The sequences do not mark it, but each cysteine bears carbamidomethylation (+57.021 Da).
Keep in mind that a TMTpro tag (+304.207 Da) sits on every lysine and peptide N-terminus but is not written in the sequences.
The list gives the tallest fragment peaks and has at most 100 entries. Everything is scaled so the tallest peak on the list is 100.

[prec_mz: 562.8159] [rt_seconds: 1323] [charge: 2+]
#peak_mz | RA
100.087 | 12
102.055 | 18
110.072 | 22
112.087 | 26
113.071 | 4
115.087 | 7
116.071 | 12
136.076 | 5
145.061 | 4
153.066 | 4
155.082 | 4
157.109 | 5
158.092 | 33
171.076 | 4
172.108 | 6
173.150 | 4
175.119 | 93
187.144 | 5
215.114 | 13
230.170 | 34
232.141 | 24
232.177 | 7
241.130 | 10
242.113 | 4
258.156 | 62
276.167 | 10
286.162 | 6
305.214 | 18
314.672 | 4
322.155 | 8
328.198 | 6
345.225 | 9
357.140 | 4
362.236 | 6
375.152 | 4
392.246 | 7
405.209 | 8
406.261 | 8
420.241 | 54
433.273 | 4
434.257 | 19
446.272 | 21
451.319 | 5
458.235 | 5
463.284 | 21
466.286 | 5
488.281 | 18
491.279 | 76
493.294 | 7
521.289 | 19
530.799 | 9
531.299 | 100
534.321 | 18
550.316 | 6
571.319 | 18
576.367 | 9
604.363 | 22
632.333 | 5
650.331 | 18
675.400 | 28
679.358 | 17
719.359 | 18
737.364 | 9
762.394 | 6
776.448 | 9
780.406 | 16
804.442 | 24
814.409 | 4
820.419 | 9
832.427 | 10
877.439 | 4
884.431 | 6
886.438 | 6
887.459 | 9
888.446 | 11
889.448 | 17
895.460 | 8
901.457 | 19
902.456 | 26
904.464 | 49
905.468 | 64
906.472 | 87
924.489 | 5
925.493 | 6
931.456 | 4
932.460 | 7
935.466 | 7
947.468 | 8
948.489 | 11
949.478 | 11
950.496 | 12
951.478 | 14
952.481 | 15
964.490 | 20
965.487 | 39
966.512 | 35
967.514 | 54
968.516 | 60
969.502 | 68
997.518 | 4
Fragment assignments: 175.119 y(1) | 232.141 y(2) | 345.225 y(3) | 446.272 y(4) | 632.333 y(6) | 406.261 b(1) | 493.294 b(2) | 550.316 b(3) | 679.358 b(4) | 780.406 b(5) | 157.109 y(1)-H2O | 158.092 y(1)-NH3 | 215.114 y(2)-NH3 | 328.198 y(3)-NH3 | 762.394 b(5)-H2O | 102.055 immonium E | 112.087 immonium R-NH3 | 305.214 tag ion
Peptide candidates:
1) TSGETLGR | secure, 99%
Mods: only the fixed ones | Elemental formula: C40[13C]7H82N12[15N]2O17 | Mass error: +1.3 ppm | Matched intensity: 18% | Measured neutral mass: 1123.617 Da | Peptide ends: one end was not made by the enzyme

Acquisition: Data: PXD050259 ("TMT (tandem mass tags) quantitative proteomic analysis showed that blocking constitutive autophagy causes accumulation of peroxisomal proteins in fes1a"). The sample under study is from Arabidopsis thaliana. Sample details: material: seedlings; medium: MS solid medium. The enzyme used for digestion was trypsin. The measurements used Q Exactive HF as the mass spectrometer and HCD for fragmentation.